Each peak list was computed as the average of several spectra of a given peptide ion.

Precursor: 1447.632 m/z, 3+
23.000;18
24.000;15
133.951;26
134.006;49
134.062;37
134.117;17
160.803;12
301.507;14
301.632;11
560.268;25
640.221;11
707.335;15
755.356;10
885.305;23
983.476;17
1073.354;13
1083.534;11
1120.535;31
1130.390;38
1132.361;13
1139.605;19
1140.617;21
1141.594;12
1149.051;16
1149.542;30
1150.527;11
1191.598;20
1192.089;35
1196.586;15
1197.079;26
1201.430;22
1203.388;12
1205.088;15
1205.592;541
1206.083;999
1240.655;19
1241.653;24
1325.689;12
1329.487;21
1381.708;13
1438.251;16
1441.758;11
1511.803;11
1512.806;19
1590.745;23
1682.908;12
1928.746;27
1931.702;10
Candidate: QYAASVAGLM[Oxidation]ITTEC[Carbamidomethyl]M[Oxidation]VTDLPKNDAADLGAAGGMGGMGGMGGMM (tentative)
Explained peaks: y7 at 640.221 | y10 at 885.305 | y12 at 1073.354 | y13 at 1130.390 | y14 at 1201.430 | b12-17 at 1205.592 | y16 at 1329.487 | y22 at 1928.746

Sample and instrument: The material is from Escherichia coli. Fragmented by HCD.